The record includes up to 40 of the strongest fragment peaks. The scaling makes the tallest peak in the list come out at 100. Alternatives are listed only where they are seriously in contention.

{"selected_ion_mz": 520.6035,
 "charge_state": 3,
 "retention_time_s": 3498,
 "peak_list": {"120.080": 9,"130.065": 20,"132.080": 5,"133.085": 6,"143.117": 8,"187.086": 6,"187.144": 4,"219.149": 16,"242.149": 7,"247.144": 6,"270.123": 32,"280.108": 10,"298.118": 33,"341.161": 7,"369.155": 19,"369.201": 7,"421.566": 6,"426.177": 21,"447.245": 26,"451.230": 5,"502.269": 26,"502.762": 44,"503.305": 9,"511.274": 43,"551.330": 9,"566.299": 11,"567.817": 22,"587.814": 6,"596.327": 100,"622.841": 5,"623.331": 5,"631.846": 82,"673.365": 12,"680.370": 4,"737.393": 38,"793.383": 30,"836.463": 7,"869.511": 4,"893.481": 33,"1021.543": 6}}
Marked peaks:
y4 551.330
y5 680.370
y6 737.393
y6(2+) 369.201
y7 836.463
y8 893.481
y8(2+) 447.245
y9 1021.543
y9(2+) 511.274
y10(2+) 567.817
y11(2+) 596.327
y12(2+) 631.846
y12(3+) 421.566
b2 298.118
b3 369.155
b4 426.177
y9-H2O(2+) 502.269
y9-NH3(2+) 502.762
y11-NH3(2+) 587.814
y12-H2O(2+) 622.841
y12-NH3(2+) 623.331
b2-H2O 280.108
a2 270.123
a3 341.161
internal LQ 242.149
imm(F) 120.080
Proposed sequence: [-18.0106]-EWAGLQGVGETFRK
Chance of being right: 75%
Measured neutral mass: 1558.789 Da

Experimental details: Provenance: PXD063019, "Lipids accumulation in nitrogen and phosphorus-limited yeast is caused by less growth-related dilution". Organisms in this study: Yarrowia lipolytica and Rhodotorula toruloides. Sample details: strain: IFO0880; material: cells; method: label-free data-dependent acquisition, Orbitrap Fusion Lumos. The protein sample was treated with trypsin for digestion. Acquired with HCD fragmentation.